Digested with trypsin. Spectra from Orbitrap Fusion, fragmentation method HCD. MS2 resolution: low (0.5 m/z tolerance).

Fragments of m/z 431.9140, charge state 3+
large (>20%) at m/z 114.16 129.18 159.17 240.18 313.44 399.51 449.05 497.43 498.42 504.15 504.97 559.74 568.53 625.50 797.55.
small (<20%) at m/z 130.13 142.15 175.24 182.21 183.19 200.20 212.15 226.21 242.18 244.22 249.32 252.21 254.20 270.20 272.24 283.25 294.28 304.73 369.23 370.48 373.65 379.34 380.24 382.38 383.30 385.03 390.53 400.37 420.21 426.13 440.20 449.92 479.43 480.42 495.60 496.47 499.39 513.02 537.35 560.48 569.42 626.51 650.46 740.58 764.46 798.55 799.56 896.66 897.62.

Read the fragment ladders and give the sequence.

The uncharged mass of the precursor at m/z 431.9140 (3+) is 1292.720 Da.

y series, C-terminal end first, starting from the mass of water plus a proton (19.018):
y2 244.22: +225.20 = a mass that would fit K/Q + P
y3 400.37: +156.15 = R
y4 497.43: +97.06 = P
y5 625.50: +128.07 = K/Q
y6 740.58: +115.08 = D
y7 797.55: +56.97 = G
y8 896.66: +99.11 = V
MH+ - last y ion: 397.07 = a gap of unknown composition

b series, reading in from the N-terminus, initial value a proton (1.007):
b? 142.15: +141.14 = a gap of unknown composition
b? 270.20: +128.05 = K/Q

b 270.20 plus y 896.66 differs from the neutral mass plus two protons by 127.87 = K/Q

These steps get as far as (141.14 Da)(K/Q)(K/Q)VGD(K/Q)PR(225.20 Da), leaving the gaps open.

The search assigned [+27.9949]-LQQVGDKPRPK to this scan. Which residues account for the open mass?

141.14: [+27.9949]-L, 141.079 by calculation
225.20: PK, 225.148 by calculation
The peptide's calculated mass is 1292.720 Da.

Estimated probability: 0.85
Peak annotations:
244.22	y2
400.37	y3
497.43	y4
625.50	y5
313.44	y5(2+)
740.58	y6
797.55	y7
896.66	y8
449.05	y8(2+)
513.02	y9(2+)
385.03	y10(3+)
142.15	b1
270.20	b2
129.18	y1-H2O
226.21	y2-H2O
382.38	y3-H2O
252.21	b2-H2O
537.35	b5-NH3
114.16	a1
249.32	y4(2+) or b4(2+)
390.53	b7-H2O(2+) or y7-H2O(2+)
399.51	y7(2+) or b7(2+)
480.42	y4-NH3 or b4-NH3
426.13	prec-H2O(3+)
498.42	y4 13C
626.51	y5 13C
798.55	y7 13C